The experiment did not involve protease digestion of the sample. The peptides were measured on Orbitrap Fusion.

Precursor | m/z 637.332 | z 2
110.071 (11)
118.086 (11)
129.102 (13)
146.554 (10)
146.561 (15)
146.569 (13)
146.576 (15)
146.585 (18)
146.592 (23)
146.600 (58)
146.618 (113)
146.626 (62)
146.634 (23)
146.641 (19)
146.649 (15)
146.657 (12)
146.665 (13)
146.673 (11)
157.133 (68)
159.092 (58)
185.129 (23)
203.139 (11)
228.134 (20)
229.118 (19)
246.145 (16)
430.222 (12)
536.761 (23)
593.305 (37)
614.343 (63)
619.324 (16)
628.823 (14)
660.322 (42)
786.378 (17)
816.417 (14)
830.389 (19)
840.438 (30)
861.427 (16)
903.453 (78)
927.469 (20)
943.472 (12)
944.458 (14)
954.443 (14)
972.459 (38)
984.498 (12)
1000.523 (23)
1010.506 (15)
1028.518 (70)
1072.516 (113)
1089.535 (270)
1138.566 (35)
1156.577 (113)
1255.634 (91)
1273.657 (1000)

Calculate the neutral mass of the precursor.
With 1.00728 as the proton mass, (m/z − 1.00728) × 2 = 1272.649 Da.

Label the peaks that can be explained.
118.086 y1, 157.133 a2, 159.092 imm. W, 185.129 b2, 228.134 y2-H2O, 229.118 y2-NH3, 246.145 y2, 430.222 internal-WSR, 536.761 y9-NH3 2+, 593.305 y10-NH3 2+, 614.343 b5, 628.823 parent-NH3 2+, 660.322 y6, 816.417 y7, 840.438 b7, 903.453 y8, 927.469 b8, 1000.523 a9, 1010.506 b9-H2O, 1028.518 b9, 1072.516 y9-NH3, 1089.535 y9, 1138.566 b10-H2O, 1156.577 b10, 1273.657 parent

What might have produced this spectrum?
AIWSRPESTQV, 0.99

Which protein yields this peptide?
Geranylgeranyl pyrophosphate synthase (GGPS1, O95749), residues 220 to 230.

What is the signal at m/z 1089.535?
What appears at m/z 1089.535 is y9, namely the last 9 residues (WSRPESTQV), charge 1+.

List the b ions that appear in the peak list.
b2, b5, b7, b8, b9 and b10.